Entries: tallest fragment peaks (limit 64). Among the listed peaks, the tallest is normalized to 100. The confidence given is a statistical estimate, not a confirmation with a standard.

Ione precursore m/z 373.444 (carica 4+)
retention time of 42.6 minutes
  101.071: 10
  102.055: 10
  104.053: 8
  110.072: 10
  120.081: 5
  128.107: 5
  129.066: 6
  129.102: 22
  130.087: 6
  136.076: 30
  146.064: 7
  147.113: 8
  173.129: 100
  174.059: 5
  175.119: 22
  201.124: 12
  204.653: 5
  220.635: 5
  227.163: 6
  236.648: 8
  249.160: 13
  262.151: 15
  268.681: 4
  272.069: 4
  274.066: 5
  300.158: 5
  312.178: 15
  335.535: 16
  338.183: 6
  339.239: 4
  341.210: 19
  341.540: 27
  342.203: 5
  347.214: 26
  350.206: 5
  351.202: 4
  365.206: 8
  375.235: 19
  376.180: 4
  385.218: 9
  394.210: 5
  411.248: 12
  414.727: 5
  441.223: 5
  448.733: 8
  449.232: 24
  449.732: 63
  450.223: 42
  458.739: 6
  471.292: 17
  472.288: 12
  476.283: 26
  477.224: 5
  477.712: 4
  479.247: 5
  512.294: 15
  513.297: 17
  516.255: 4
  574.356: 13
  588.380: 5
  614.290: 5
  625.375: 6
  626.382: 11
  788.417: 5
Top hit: VREMEEEAEKLK (fairly confident, 90%)
Modified residues: none
Backbone bonds with an ion: 4 of 11
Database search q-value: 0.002
Ions assigned: 102.06 -> imm(E) | 104.05 -> imm(M) | 120.08 -> b2-NH3^2+ | 129.10 -> y1-H2O | 130.09 -> y1-NH3 | 147.11 -> y1 | 350.21 -> y6-H2O^2+ | 385.22 -> b3 | 414.73 -> y7-H2O^2+ | 479.25 -> y8-H2O^2+ | 516.26 -> b4 | 588.38 -> y5

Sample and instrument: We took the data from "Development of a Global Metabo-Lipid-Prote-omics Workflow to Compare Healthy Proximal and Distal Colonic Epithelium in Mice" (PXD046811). Taxon: Mus musculus. Conditions of this sample: genotype: wild type; health: healthy. The protein sample was treated with trypsin for digestion. The spectra come from Q Exactive HF-X, and fragmentation was by HCD.